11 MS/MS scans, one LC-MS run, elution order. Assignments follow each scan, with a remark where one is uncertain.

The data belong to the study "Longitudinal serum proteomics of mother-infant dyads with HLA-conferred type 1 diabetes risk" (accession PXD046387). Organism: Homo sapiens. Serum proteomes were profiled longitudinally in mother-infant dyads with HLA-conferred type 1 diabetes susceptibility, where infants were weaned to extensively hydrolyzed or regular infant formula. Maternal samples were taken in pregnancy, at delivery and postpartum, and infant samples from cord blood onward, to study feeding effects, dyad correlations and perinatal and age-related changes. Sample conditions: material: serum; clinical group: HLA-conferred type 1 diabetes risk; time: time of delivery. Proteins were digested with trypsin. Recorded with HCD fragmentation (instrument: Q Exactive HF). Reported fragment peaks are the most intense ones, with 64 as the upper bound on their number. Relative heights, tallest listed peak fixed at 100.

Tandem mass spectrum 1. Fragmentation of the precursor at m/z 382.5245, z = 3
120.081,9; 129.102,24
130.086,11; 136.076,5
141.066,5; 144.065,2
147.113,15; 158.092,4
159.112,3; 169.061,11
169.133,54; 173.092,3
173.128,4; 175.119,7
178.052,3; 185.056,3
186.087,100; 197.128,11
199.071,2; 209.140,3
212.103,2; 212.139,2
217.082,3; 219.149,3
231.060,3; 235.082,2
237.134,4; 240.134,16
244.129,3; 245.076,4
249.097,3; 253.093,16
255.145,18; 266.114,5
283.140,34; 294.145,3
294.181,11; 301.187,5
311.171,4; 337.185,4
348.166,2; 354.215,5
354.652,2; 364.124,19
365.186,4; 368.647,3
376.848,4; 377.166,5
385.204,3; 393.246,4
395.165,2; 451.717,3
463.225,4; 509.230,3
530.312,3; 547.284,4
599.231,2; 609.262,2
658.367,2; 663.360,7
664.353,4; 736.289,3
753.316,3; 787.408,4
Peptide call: KDN[Deamidated]EQHVFK
Confidence: 98%
PTMs: deamidation on N3
Matched peaks: y1-H2O (129.102); y1 (147.113); y3^2 (197.128); y1-NH3 (130.086); y2 (294.181); imm F (120.081); y3 (393.246); prec-NH3^3 (376.848); y6 (787.408); y4 (530.312); y6-H2O^2 (385.204); b6-NH3^2 (368.647); y7^2 (451.717); b6 (753.316); b2 (244.129); y8^2 (509.230); b6-NH3 (736.289); b5-NH3 (599.231); y5 (658.367)

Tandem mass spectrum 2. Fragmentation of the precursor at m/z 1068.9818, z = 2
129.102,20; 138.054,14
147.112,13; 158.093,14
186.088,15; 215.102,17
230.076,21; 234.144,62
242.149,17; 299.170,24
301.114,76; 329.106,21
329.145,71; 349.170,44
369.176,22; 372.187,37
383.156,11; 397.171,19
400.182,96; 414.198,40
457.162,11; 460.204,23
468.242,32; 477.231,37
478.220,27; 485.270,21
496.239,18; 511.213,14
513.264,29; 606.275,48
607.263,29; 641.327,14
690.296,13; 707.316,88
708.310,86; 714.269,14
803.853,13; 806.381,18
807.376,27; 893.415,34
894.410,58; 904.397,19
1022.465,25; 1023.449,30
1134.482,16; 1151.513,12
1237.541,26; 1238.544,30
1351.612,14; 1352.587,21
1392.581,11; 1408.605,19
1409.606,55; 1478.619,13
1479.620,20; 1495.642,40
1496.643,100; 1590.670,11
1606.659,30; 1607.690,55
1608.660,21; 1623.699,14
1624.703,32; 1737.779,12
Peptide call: VDNALQSGNSQESVTEQ[Deamidated]DSK
Confidence: 75%
Matched peaks: y14 (1496.643); b4 (400.182); y6 (708.310); int. DNA (301.114); b3 (329.145); y2 (234.144); y8 (894.410); y15-NH3 (1607.690); y13 (1409.606); y3 (349.170); int. DNAL (414.198); a4 (372.187); y15 (1624.703); y9 (1023.449); y11 (1238.544); y15-H2O (1606.659); y5 (607.263); b5 (513.264); y4 (478.220); y7 (807.376); int. NAL (299.170); y4-H2O (460.204); int. DN (230.076); a5 (485.270); y12 (1352.587); y14-NH3 (1479.620); y1-H2O (129.102); b5-NH3 (496.239); int. LQ (242.149); b2 (215.102); y10-NH3 (1134.482); int. NA (186.088); b6 (641.327); int. NA-CO (158.093); y14-H2O (1478.619); y15-H2O^2 (803.853); y1 (147.112); y6-H2O (690.296); y16 (1737.779); y10 (1151.513); y13-NH3 (1392.581); b4-NH3 (383.156)

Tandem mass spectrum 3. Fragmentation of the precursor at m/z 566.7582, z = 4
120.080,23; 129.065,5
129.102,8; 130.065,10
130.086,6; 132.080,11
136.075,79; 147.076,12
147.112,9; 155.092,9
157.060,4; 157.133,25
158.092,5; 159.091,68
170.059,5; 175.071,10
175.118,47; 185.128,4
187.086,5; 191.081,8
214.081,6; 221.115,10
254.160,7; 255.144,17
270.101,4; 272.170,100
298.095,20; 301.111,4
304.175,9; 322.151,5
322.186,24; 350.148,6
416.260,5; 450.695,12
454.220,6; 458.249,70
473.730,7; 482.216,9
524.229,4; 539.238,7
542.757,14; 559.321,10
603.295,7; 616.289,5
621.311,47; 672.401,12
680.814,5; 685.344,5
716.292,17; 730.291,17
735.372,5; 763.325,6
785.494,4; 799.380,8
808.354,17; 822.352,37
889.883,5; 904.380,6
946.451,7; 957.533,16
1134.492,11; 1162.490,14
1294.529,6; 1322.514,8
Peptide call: AIHC[Carbamidomethyl]PRPHDFEN[Ammonia-loss]GEYWPR
Confidence: 70%
Matched peaks: y2 (272.170); imm Y (136.075); y3 (458.249); imm W (159.091); y1 (175.118); y4 (621.311); b14^2 (822.352); a2 (157.133); b3 (322.186); imm F (120.080); int. HC[Carbamidomethyl] (298.095); y2-NH3 (255.144); y9-H2O (1162.490); b9^2 (542.757); y3-NH3^2 (221.115); b4 (482.216); b3-H2O (304.175); int. PRPHD (603.295); y2-H2O (254.160); int. YW (350.148); a4 (454.220); int. YW-CO (322.151); b6 (735.372); b10^2 (616.289); b11^2 (680.814); y1-NH3 (158.092); b2 (185.128); int. HC[Carbamidomethyl]-CO (270.101)

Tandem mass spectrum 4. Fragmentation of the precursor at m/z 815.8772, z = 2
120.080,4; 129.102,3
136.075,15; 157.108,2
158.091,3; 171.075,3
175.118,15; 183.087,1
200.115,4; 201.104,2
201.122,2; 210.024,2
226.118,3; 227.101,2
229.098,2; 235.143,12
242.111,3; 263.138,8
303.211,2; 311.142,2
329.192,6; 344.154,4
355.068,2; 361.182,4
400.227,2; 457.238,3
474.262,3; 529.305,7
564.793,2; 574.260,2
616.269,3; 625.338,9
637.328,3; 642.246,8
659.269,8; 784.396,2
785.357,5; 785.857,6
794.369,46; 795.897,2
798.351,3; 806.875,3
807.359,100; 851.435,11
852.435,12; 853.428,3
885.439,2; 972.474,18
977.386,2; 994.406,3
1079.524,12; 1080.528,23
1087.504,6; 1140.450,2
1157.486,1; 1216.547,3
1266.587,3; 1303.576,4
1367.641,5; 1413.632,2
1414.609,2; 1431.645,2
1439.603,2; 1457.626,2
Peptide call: [Carbamyl]-RQSEDSTFYLGER
Confidence: 90%
PTMs: carbamylation on the N-terminus
Matched peaks: prec-NH3^2 (807.359); y8 (972.474); y1 (175.118); imm Y (136.075); b5 (659.269); b5-NH3 (642.246); y9 (1087.504); imm F (120.080); y3-NH3 (344.154); y3 (361.182); b1 (200.115); y11 (1303.576); y4 (474.262); y1-NH3 (158.091); y5 (637.328); y10 (1216.547); prec-H2O^2 (806.875); y4-NH3 (457.238); y6 (784.396); b12-NH3 (1439.603); y12 (1431.645); y7 (885.439); b8-NH3 (977.386); y12-H2O (1413.632); y12-NH3 (1414.609); b9-NH3 (1140.450); b2-NH3 (311.142); y1-H2O (157.108); b9 (1157.486)

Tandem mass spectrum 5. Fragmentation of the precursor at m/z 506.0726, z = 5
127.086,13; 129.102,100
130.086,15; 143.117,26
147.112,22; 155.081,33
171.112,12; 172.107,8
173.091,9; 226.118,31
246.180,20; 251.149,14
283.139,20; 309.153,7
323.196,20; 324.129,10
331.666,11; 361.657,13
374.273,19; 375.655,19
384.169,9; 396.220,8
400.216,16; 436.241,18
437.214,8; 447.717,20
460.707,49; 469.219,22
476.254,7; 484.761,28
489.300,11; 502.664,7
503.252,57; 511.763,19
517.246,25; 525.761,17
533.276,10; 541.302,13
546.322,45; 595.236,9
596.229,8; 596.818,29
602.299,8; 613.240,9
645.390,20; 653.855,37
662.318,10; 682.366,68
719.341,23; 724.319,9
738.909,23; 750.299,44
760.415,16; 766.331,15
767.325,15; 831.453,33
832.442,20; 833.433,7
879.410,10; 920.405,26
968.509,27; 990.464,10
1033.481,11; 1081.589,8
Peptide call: [Carbamyl]-KAEEEHLGILGPQLHADVGDKVK
Confidence: 90%
PTMs: carbamylation on the N-terminus
Matched peaks: y1-H2O (129.102); y13^2 (682.366); b8-NH3^2 (460.707); y5 (546.322); b6-NH3 (750.299); y12^2 (653.855); y8 (831.453); int. GP (155.081); b2-NH3 (226.118); y11-NH3^2 (596.818); y9^2 (484.761); y9 (968.509); b8-NH3 (920.405); int. LG-CO (143.117); b9-NH3^2 (517.246); y14^2 (738.909); y1 (147.112); b8^2 (469.219); y6 (645.390); y2 (246.180); y6^2 (323.196); int. GPQ (283.139); b6-NH3^2 (375.655); y3 (374.273); y12^3 (436.241); b9^2 (525.761); int. VGDK (400.216); y7 (760.415); y1-NH3 (130.086); b6 (767.325); int. HL (251.149); int. GP-CO (127.086); y10^2 (541.302); int. LG (171.112); y4 (489.300); b9-NH3 (1033.481); int. HAD (324.129); int. PQLHAD (662.318); b6^2 (384.169); b5-NH3 (613.240); y10 (1081.589); b1 (172.107); int. LGPQ (396.220); b11-NH3^2 (602.299); int. EHLG (437.214); prec-NH3^5 (502.664)

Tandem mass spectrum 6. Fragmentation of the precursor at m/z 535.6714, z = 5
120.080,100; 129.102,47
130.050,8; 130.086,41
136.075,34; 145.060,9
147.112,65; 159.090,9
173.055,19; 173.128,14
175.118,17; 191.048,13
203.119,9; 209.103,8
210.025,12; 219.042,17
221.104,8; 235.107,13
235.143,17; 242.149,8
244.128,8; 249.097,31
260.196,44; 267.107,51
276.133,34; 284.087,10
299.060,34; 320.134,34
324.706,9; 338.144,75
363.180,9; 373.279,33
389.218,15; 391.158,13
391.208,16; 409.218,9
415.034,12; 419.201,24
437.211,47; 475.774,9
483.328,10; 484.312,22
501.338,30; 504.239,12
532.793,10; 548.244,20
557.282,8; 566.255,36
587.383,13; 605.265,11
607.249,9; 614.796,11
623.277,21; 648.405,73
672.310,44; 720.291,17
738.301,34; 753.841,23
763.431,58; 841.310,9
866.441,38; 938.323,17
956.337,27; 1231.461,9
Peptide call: SGVQMNTNFFHESGLEAHVALKAGK at M+2
Confidence: 45%
Matched peaks: imm F (120.080); y1 (147.112); y1-H2O (129.102); y1-NH3 (130.086); b11-H2O^2 (623.277); y6 (587.383); b2 (145.060); b3 (244.128)

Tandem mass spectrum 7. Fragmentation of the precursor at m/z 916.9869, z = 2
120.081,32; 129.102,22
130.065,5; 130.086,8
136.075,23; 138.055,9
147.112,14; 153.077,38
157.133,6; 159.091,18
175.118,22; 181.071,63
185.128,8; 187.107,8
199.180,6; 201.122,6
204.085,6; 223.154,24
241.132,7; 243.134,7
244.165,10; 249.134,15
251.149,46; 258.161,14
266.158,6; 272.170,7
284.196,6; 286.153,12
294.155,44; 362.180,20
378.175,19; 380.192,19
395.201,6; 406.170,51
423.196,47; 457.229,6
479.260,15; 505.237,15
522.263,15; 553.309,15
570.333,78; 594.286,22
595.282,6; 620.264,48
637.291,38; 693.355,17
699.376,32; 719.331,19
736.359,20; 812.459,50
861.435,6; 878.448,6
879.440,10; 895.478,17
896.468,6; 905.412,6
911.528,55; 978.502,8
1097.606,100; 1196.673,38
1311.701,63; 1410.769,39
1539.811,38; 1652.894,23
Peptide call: [Carbamyl]-HLEVDVWVIEPQGLR
Confidence: 90%
PTMs: carbamylation on the N-terminus
Matched peaks: y9 (1097.606); y5 (570.333); b1 (181.071); y11 (1311.701); y8 (911.528); y7 (812.459); b3 (423.196); b2 (294.155); y12 (1410.769); a1 (153.077); y10 (1196.673); b5 (637.291); y13 (1539.811); y6 (699.376); y14 (1652.894); y1 (175.118); b6 (736.359); imm W (159.091); b4 (522.263); y5-NH3 (553.309); int. VW-CO (258.161); int. VW (286.153); int. LE (243.134); a3 (395.201); a2 (266.158); int. LEVD (457.229)

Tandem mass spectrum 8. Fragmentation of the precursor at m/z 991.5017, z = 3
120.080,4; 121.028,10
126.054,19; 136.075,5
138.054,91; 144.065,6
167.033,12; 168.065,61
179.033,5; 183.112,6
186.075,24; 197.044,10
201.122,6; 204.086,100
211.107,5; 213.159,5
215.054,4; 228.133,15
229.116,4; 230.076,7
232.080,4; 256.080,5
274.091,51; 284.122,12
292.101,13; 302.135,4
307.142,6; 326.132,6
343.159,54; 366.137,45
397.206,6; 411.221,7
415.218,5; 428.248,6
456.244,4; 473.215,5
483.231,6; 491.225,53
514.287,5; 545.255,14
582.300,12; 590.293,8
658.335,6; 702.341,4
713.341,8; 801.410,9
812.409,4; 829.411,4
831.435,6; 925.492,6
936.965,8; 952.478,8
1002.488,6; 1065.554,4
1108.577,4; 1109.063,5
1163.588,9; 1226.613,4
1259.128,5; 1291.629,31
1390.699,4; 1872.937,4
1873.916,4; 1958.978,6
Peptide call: LNDLN[Deamidated]SVLVMPTFHVPFTDLQVPSC[Carbamidomethyl]K
Confidence: 85%
PTMs: deamidation on N5 and carbamidomethylation on C25
Matched peaks: b3 (343.159); y4 (491.225); y11 (1291.629); b2 (228.133); int. N[Deamidated]SV-H2O (284.122); int. PTFHV (582.300); y16^2 (936.965); y5 (590.293); y17^2 (1002.488); y2 (307.142); b3-NH3 (326.132); a4 (428.248); int. PTFH (483.231); y7 (831.435); y22^2 (1259.128); int. LN[Deamidated]SV (415.218); b2-NH3 (211.107); y4-H2O (473.215); b4 (456.244); int. PFTDLQ (702.341); y16 (1872.937); imm F (120.080); y12 (1390.699); int. N[Deamidated]SV (302.135)

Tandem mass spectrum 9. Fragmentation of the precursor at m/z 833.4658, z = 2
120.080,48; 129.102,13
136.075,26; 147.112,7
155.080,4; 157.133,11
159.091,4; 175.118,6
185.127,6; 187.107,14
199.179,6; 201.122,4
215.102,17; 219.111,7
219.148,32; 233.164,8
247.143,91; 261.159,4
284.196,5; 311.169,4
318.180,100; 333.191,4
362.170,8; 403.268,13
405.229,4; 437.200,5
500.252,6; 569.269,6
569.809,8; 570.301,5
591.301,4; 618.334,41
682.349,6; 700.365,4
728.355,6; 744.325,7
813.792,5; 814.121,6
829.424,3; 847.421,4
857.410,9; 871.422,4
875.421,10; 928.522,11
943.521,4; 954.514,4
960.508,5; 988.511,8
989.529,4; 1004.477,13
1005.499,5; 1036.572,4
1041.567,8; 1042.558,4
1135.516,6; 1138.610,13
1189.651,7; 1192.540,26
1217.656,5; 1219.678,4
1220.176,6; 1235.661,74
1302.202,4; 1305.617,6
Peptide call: VFAIPPSFAS[Formyl]IFLTK
Confidence: 55%
Runners-up: VFAIPPSFASIFLT[Formyl]K, probability 20%; VFAIPPS[Formyl]FASIFLTK, probability 5%
Same sequence; the site is what is uncertain.
Matched peaks for the first candidate: b3 (318.180); b2 (247.143); y11 (1235.661); imm F (120.080); y11^2 (618.334); a2 (219.148); y10 (1138.610); y1-H2O (129.102); int. AI-CO (157.133); y10^2 (569.809); int. IF-CO (233.164); y1 (147.112); int. FA (219.111); int. PPSFA (500.252); int. AI (185.127); y11-H2O (1217.656); int. IF (261.159)

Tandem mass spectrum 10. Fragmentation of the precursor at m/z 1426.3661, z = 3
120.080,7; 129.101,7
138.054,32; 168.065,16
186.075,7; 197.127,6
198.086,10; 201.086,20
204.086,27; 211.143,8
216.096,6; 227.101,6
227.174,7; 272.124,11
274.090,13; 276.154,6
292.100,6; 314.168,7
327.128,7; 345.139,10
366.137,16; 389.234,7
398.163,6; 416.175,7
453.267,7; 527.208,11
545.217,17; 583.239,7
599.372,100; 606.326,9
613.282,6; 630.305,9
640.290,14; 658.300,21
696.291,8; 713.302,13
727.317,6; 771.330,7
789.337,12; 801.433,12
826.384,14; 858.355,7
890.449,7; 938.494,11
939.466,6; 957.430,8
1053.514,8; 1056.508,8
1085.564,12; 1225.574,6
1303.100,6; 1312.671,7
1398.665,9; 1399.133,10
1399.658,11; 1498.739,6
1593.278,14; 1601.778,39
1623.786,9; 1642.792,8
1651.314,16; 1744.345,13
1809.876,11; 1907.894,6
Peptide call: GSAEAELMSVVPVFYVFHYLETGNHWNIFHSDPLIEK at M+1
Confidence: 90%
PTMs: none
Matched peaks: y5 (599.372); y26^2 (1601.778); b7 (658.300); int. AE (201.086); b6 (545.217); y27^2 (1651.314); b7-H2O (640.290); y26-NH3^2 (1593.278); y29^2 (1744.345); b8 (789.337); y7 (801.433); y9 (1085.564); y8 (938.494); int. AEA (272.124); y30^2 (1809.876); b6-H2O (527.208); b3-H2O (198.086); b4 (345.139); int. PVFYV (606.326); a7 (630.305); b10-H2O (957.430); int. PL (211.143); b11-H2O (1056.508); y27-NH3^2 (1642.792); y1-H2O (129.101); y3 (389.234); b5 (416.175); int. LI (227.174); b4-H2O (327.128); y11 (1312.671); imm F (120.080); b8-H2O (771.330); int. AEL (314.168); b9-H2O (858.355); int. PLIE (453.267); b5-H2O (398.163); y12 (1498.739); int. VP (197.127); y20^2 (1225.574); b3 (216.096); y2 (276.154)

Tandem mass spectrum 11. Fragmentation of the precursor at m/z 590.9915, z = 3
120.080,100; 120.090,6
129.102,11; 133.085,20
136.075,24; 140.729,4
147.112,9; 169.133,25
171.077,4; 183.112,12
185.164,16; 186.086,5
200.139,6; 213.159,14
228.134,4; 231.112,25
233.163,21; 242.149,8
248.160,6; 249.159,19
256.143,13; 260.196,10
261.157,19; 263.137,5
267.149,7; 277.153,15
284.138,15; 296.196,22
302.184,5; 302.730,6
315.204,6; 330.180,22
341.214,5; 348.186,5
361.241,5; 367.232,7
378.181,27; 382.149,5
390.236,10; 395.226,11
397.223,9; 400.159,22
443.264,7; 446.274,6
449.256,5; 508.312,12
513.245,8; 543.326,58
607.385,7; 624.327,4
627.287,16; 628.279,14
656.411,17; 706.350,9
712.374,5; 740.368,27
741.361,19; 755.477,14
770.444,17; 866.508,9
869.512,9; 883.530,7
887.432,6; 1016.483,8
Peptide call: DFHINLFQ[Deamidated]VLPWLK
Confidence: 55%
Runners-up: DFHIN[Deamidated]LFQVLPWLK, probability 35%
Same sequence; the site is what is uncertain.
Matched peaks for the first candidate: imm F (120.080); y4 (543.326); b6 (740.368); b3 (400.159); y5 (656.411); b5 (627.287); y6 (755.477); y1-H2O (129.102); y2 (260.196); int. LPW (397.223); y1 (147.112); b4 (513.245); b8 (1016.483); b7 (887.432); y3 (446.274); a6 (712.374); b3-H2O (382.149)